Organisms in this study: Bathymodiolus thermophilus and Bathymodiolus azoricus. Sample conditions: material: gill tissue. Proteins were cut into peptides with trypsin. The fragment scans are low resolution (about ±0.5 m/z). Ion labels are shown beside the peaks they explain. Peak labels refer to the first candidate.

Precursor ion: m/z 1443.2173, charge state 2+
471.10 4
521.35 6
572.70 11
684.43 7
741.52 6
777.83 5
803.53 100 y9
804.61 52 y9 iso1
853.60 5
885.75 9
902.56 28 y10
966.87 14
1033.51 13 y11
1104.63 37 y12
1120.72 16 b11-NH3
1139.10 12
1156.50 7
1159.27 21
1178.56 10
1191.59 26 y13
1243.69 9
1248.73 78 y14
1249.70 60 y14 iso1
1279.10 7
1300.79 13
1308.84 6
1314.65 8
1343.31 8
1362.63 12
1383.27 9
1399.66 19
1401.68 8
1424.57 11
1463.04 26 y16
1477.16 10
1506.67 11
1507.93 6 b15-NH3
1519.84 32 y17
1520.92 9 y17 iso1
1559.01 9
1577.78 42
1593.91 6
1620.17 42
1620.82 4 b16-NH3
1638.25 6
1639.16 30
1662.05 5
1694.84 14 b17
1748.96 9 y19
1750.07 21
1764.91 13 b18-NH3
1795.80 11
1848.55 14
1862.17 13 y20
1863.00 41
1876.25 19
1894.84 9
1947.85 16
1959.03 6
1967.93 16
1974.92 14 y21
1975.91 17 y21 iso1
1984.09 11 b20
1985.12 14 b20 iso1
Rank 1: GNPTIEADIILNDGTIGSAMVPSGASTGAR [0.90]
Mods: none
Molecular formula: C120H201N35O45S
Precursor mass error: -1.2 ppm
Cleavages seen: 11 of 29
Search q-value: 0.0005
Measured neutral mass: 2884.420 Da